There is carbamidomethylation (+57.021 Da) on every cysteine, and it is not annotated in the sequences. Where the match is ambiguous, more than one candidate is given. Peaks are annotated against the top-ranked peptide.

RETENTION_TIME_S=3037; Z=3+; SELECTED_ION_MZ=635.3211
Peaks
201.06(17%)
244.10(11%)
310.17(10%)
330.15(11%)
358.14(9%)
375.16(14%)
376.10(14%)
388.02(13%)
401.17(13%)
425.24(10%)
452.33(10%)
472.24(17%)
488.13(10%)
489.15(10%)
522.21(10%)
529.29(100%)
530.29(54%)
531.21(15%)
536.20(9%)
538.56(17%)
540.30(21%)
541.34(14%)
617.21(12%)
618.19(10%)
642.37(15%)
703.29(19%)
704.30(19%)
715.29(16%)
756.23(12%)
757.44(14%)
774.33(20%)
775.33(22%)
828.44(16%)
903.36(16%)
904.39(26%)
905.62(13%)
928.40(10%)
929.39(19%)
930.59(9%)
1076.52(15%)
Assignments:
mz,ion
774.33,y12^2+
828.44,y6
715.29,y5
1076.52,b9
330.15,a3
244.10,b2
310.17,y2
425.24,b7^2+
358.14,b3
Ranked matches:
#1 DKNEQYANILYELYK (0.65)
#2 DKNEQYANIIYELYK (0.25)
I/L variants: identical fragment masses.
Measured neutral mass: 1902.941 Da

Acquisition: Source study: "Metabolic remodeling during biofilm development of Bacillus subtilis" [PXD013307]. Sample species: Bacillus subtilis subsp. subtilis NCIB 3610 = ATCC 6051 = DSM 10. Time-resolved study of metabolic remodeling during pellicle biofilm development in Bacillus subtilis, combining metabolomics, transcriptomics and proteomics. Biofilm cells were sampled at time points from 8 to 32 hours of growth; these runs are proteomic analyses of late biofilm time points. Sample conditions: strain: NCIB 3610; material: pellicle biofilm cells; time: 28 h. Protease used: trypsin. Fragmentation used: HCD. MS2 resolution: low (0.5 m/z tolerance).